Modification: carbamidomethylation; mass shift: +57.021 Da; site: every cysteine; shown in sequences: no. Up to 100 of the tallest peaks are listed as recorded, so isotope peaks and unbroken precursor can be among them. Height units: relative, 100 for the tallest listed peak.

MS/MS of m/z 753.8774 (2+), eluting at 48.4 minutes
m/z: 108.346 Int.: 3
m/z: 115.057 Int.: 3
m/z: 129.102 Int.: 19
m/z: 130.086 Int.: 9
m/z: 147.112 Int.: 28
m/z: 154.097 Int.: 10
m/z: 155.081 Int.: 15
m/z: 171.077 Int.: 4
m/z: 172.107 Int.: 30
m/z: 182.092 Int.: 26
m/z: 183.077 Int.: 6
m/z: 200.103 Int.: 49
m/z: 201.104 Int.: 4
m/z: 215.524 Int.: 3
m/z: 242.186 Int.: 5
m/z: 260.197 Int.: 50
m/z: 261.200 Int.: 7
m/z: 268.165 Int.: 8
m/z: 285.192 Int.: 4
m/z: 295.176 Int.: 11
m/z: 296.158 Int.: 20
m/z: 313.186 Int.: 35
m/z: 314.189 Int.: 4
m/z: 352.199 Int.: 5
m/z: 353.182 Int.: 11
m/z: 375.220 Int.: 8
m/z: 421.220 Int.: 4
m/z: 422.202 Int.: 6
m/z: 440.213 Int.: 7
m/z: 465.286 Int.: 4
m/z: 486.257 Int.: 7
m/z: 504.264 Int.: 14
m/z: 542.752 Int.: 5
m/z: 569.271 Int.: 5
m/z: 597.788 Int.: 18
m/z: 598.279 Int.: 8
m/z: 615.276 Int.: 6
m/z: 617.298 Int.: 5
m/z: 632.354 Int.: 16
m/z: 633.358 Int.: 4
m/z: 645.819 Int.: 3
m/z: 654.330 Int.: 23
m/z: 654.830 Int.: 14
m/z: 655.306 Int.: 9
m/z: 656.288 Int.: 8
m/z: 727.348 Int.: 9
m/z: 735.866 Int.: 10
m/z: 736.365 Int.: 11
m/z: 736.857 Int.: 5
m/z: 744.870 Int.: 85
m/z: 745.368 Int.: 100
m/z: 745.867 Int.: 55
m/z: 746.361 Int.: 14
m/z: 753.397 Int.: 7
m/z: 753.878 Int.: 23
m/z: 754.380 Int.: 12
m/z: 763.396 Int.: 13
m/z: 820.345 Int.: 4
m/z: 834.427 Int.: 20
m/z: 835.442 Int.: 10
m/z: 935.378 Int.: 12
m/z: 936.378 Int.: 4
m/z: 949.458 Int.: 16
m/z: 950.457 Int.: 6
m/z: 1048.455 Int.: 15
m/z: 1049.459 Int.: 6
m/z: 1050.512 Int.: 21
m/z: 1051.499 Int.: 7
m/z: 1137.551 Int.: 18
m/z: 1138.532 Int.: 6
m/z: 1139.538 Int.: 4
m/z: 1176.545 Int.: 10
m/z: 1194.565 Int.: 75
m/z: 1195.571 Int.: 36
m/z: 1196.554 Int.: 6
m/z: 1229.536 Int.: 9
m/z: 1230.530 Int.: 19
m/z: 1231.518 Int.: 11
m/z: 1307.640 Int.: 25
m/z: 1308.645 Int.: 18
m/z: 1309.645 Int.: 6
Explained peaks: 147.112 [y1], 260.197 [y2], 375.220 [y3], 504.264 [y4], 632.354 [y5], 763.396 [y6], 834.427 [y7], 949.458 [y8], 1050.512 [y9], 1137.551 [y10], 569.271 [y10^2+], 1194.565 [y11], 597.788 [y11^2+], 1307.640 [y12], 654.330 [y12^2+], 200.103 [b2], 313.186 [b3], 129.102 [y1-H2O], 130.086 [y1-NH3], 242.186 [y2-H2O], 486.257 [y4-H2O], 1176.545 [y11-H2O], 645.819 [y12-NH3^2+], 182.092 [b2-H2O], 183.077 [b2-NH3], 295.176 [b3-H2O], 296.158 [b3-NH3], 352.199 [b4-H2O], 353.182 [b4-NH3], 440.213 [b5-NH3], 655.306 [b7-H2O], 656.288 [b7-NH3], 1229.536 [b12-H2O], 1230.530 [b12-NH3], 615.276 [b12-H2O^2+], 172.107 [a2], 285.192 [a3], 744.870 [parent-H2O^2+], 745.368 [parent-NH3^2+], 753.878 [parent^2+], 201.104 [b2 M+1], 261.200 [y2 M+1], 314.189 [b3 M+1], 633.358 [y5 M+1], 654.830 [y12^2+ M+1], 745.867 [parent-NH3^2+ M+1], 754.380 [parent^2+ M+1], 950.457 [y8 M+1], 1195.571 [y11 M+1], 1308.645 [y12 M+1], 1309.645 [y12 M+2]
Likeliest peptide: QAIGSTDAMKEDLK, 99%
Modified residues: none
Matched intensity: 82%
Cleavages seen: 12 of 13
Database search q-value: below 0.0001
Source protein: Trigger factor (tig, A0ABM5LZT8)
Protein positions: 399-412
Precursor neutral mass: 1505.740 Da

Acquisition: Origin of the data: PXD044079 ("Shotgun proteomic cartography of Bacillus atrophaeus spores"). Species of origin: Bacillus atrophaeus ATCC 9372. Sample conditions: strain: ATCC 9372; material: spores; extract: SDS-PAGE single band, trypsin digest. Protease used: trypsin. Instrument for these spectra: Q Exactive HF.